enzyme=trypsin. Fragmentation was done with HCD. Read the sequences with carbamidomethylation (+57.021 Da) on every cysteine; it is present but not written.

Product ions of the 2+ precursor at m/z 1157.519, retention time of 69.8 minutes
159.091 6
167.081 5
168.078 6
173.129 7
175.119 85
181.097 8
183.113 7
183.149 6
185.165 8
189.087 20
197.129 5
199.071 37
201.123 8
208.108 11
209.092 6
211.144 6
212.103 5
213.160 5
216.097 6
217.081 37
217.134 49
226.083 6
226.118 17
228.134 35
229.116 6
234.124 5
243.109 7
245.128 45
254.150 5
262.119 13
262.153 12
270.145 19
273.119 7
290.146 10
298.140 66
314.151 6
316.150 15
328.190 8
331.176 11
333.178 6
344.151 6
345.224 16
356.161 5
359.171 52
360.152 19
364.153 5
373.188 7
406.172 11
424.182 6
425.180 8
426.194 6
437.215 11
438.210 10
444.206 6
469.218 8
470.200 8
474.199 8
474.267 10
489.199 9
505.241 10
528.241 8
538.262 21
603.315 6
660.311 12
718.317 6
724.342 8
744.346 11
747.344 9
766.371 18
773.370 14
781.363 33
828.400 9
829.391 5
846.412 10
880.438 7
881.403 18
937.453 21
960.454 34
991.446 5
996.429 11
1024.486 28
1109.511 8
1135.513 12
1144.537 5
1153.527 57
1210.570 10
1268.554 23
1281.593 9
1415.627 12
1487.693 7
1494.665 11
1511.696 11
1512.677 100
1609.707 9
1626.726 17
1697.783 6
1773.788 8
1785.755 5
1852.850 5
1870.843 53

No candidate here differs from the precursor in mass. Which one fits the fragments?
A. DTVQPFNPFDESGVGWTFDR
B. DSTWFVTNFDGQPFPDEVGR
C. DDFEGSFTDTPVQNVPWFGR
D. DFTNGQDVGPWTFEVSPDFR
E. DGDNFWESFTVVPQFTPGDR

A, that is, DTVQPFNPFDESGVGWTFDR.

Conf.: confident
Explained peaks:
* 159.091 = Imm-W
* 173.129 = internal TV-CO
* 175.119 = y1
* 183.113 = internal TV-H2O
* 189.087 = a2
* 199.071 = b2-H2O
* 201.123 = internal TV
* 212.103 = internal NP
* 217.081 = b2
* 217.134 = internal PF-CO
* 226.118 = internal QP
* 228.134 = internal VQ
* 234.124 = internal FN-CO
* 245.128 = internal PF
* 262.119 = internal FN
* 273.119 = y2-NH3
* 290.146 = y2
* 298.140 = b3-H2O
* 316.150 = b3
* 359.171 = internal PFN
* 364.153 = internal TFD
* 373.188 = internal QPF
* 426.194 = b4-H2O
* 437.215 = y3
* 444.206 = b4
* 474.199 = internal NPFD
* 489.199 = internal PFDE
* 538.262 = y4
* 718.317 = internal PFNPFD
* 724.342 = y5
* 781.363 = y6
* 880.438 = y7
* 937.453 = y8
* 991.446 = y17-NH3++
* 1024.486 = y9
* 1135.513 = y10-H2O
* 1153.527 = y10
* 1268.554 = y11
* 1415.627 = y12
* 1494.665 = y13-H2O
* 1512.677 = y13
* 1626.726 = y14
* 1773.788 = y15
* 1870.843 = y16